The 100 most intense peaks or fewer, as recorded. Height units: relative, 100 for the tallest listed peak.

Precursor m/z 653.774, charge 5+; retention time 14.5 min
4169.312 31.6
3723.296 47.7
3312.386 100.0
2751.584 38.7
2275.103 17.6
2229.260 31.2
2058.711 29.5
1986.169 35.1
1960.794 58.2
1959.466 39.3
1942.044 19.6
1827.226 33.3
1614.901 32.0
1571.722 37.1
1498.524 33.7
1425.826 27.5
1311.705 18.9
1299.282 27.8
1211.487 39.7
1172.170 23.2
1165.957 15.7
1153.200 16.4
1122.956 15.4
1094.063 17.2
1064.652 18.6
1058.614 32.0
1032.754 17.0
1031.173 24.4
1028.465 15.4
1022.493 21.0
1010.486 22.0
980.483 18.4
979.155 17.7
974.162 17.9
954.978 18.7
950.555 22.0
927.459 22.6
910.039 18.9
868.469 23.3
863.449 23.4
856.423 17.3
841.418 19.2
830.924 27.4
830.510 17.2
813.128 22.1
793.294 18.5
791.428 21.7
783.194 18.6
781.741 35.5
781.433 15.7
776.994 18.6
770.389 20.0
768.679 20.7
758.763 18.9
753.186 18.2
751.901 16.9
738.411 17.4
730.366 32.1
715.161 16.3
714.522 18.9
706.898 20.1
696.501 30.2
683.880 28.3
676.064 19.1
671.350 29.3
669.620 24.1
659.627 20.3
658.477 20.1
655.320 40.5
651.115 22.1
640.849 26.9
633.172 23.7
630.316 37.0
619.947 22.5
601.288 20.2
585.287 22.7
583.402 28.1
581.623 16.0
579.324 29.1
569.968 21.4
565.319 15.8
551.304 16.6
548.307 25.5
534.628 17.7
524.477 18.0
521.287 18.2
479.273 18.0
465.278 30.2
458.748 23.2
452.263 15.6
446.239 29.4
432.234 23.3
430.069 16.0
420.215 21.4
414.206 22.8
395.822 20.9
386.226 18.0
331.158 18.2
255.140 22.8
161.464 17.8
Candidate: no confident match

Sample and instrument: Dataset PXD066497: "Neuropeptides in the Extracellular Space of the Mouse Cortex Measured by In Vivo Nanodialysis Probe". Sample species: Mus musculus. The peptides were analyzed without enzymatic digestion. The peptides were measured on timsTOF Pro.